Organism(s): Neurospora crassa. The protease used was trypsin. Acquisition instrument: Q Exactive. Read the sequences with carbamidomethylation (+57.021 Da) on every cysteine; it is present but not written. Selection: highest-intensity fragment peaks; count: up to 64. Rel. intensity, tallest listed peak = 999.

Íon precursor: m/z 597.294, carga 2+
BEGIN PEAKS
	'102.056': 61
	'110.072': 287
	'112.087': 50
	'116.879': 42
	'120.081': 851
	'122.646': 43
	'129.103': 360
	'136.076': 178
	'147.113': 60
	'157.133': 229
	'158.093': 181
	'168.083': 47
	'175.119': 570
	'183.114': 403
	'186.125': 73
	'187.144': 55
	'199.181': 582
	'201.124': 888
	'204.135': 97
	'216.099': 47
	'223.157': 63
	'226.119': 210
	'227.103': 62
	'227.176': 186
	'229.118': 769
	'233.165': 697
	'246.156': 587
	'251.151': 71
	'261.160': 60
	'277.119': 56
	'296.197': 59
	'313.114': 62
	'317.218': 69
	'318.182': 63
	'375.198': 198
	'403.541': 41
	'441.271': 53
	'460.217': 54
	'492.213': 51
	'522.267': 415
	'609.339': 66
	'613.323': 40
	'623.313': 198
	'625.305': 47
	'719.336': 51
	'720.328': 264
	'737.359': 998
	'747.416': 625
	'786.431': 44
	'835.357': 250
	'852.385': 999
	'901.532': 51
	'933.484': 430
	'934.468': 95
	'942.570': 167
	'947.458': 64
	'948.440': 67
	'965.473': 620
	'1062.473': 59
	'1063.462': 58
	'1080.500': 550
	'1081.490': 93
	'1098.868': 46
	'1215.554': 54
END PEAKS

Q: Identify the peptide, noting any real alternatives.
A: IDIDNTFEAR - 99%

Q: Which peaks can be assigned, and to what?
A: 852.385 y7, 737.359 y6, 201.124 a2, 120.081 immonium F, 229.118 b2, 965.473 y8, 246.156 y2, 175.119 y1, 1080.500 y9, 522.267 y4, 720.328 y6-NH3, 835.357 y7-NH3, 623.313 y5, 375.198 y3, 158.093 y1-NH3, 948.440 b8, 947.458 y8-H2O, 102.056 immonium E, 1063.462 y9-NH3, 277.119 int(FE), 112.087 immonium R-NH3, 216.099 int(NT)

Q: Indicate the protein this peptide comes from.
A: V-type proton ATPase subunit E (vma-4, Q01278), residues 194 to 203.